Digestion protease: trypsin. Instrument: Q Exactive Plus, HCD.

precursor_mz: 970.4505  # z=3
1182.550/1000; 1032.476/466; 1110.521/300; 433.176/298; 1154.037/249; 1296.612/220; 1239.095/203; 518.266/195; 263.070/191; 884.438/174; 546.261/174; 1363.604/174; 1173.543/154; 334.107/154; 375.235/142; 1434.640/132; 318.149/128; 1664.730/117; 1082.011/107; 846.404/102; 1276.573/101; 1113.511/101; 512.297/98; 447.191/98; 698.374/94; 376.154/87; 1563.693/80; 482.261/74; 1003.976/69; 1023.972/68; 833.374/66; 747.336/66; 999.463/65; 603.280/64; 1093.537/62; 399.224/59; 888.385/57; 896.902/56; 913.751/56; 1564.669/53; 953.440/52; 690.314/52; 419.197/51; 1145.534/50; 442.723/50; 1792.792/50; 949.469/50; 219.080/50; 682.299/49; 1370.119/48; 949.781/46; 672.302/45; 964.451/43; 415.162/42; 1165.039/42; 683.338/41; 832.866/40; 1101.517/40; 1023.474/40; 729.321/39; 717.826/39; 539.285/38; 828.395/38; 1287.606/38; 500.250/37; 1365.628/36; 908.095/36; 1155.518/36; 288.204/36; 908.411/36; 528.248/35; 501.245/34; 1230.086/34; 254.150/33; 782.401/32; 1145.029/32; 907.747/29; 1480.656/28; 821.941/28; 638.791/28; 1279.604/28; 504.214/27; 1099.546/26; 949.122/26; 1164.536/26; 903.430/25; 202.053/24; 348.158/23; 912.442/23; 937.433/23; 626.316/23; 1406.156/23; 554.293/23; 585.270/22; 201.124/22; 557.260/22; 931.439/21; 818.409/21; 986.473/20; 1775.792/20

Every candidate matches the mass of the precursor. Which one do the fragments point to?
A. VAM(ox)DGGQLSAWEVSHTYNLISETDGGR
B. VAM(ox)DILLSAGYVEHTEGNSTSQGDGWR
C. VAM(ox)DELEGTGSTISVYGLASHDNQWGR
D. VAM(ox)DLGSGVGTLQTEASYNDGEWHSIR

Option D. Looking at matched b and y ions, we get 5 for A, 7 for B, 6 for C and 36 for D.

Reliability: 99%
Annotated peaks: 1182.550 = y22 2+, 1032.476 = y18 2+, 1110.521 = y20 2+, 433.176 = b4, 1154.037 = y21 2+, 1296.612 = y24 2+, 1239.095 = y23 2+, 518.266 = a5, 263.070 = internal-M(ox)D, 884.438 = y7, 546.261 = b5, 1363.604 = y11, 1173.543 = y22-H2O 2+, 334.107 = internal-AM(ox)D, 375.235 = y3, 1434.640 = y12, 318.149 = b3, 1664.730 = y14, 1082.011 = y19 2+, 846.404 = b9, 1276.573 = y10, 1113.511 = y9, 512.297 = y4, 447.191 = internal-AM(ox)DL, 698.374 = y5, 376.154 = internal-M(ox)DL, 1563.693 = y13, 482.261 = b5-CH4SO, 1023.972 = y18-NH3 2+, 833.374 = y14 2+ isotope, 747.336 = b8, 999.463 = y8, 603.280 = b6, 888.385 = y15-NH3 2+, 896.902 = y15 2+, 913.751 = y25 3+, 953.440 = y16 2+, 690.314 = b7, 1145.534 = y21-NH3 2+, 442.723 = y7 2+, 1792.792 = y15, 219.080 = internal-AM(ox), 1370.119 = y25 2+, 672.302 = b7-H2O, 964.451 = prec-H2O 3+, 415.162 = b4-H2O, 683.338 = b8-CH4SO, 832.866 = y14 2+, 1101.517 = y20-H2O 2+, 1023.474 = y18-H2O 2+, 729.321 = b8-H2O, 717.826 = y12 2+, 539.285 = b6-CH4SO, 828.395 = b9-H2O, 1287.606 = y24-H2O 2+, 288.204 = y2, 528.248 = b5-H2O, 1230.086 = y23-H2O 2+, 254.150 = b3-CH4SO, 782.401 = b9-CH4SO, 1145.029 = y21-H2O 2+, 638.791 = y10 2+, 1099.546 = b12-H2O, 949.122 = prec-CH4SO 3+, 903.430 = b10, 937.433 = y26 3+, 626.316 = b7-CH4SO, 585.270 = b6-H2O, 201.124 = internal-SI, 557.260 = y9 2+, 818.409 = a9